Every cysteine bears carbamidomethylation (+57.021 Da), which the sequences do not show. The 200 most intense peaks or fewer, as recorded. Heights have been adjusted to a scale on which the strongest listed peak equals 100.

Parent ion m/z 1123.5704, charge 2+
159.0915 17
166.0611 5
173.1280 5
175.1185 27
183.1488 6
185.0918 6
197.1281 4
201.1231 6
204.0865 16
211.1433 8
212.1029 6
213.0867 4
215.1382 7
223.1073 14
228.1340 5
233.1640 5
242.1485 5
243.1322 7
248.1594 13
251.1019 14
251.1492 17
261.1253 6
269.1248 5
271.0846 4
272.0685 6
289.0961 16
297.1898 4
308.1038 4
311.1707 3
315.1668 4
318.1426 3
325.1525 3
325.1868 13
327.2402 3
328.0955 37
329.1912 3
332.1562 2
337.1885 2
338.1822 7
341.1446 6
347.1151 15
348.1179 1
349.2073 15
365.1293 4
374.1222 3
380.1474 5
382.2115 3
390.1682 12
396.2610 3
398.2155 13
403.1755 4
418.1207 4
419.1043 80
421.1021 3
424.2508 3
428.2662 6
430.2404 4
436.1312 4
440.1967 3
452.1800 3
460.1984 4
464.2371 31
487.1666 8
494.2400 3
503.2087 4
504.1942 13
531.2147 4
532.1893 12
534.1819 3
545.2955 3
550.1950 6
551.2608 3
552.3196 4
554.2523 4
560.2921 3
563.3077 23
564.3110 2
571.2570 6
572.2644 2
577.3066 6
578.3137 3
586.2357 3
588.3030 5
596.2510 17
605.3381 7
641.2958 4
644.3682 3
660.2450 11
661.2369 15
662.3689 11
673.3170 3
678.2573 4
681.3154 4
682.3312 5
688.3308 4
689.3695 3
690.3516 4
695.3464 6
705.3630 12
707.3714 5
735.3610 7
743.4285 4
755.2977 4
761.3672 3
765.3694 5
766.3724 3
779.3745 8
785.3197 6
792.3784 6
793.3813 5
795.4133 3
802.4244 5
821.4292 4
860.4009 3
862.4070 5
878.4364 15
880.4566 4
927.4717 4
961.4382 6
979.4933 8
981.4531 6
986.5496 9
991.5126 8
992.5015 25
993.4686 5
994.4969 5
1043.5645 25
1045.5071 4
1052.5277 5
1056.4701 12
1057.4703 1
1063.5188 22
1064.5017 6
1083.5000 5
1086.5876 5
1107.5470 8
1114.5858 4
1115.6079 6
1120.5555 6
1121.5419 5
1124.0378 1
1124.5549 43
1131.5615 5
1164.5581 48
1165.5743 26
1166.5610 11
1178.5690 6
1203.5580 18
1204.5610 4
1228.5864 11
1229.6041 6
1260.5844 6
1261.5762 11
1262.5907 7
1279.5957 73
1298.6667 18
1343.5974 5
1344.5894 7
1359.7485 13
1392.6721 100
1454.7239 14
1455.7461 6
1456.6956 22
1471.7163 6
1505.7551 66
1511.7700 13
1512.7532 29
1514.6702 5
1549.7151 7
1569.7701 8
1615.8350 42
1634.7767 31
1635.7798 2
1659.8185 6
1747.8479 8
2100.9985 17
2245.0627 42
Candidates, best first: {"KLWCFGPENAGPNIVVDTTK": 0.99}
Molecular formula: C101H156N26O30S | Precursor mass error: +2.7 ppm | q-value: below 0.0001 | Protein match: Tr-type G domain-containing protein (A0A5K4F8X9) | Order taken from the database: K1-W3, P7-N9, P12-I14, T19-K20
Explained peaks: 159.0915 imm. W | 248.1594 y2 | 349.2073 y3 | 428.2662 b3 | 464.2371 y4 | 545.2955 y5-H2O | 563.3077 y5 | 564.3110 y5 iso1 | 571.2570 b4-NH3 | 572.2644 b4-NH3 iso1 | 588.3030 b4 | 644.3682 y6-H2O | 662.3689 y6 | 707.3714 a5 | 735.3610 b5 | 792.3784 b6 | 793.3813 b6 iso1 | 986.5496 y9 | 1043.5645 y10 | 1114.5858 y11 | 1203.5580 b10 | 1204.5610 b10 iso1 | 1260.5844 b11 | 1454.7239 y14 | 1511.7700 y15 | 2100.9985 y19-NH3

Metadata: This sample is of Schistosoma mansoni origin. Conditions of this sample: material: male posterior third (back end); time: adult, 45 days after mouse infection; sex: male. Peptides were produced with trypsin as the protease.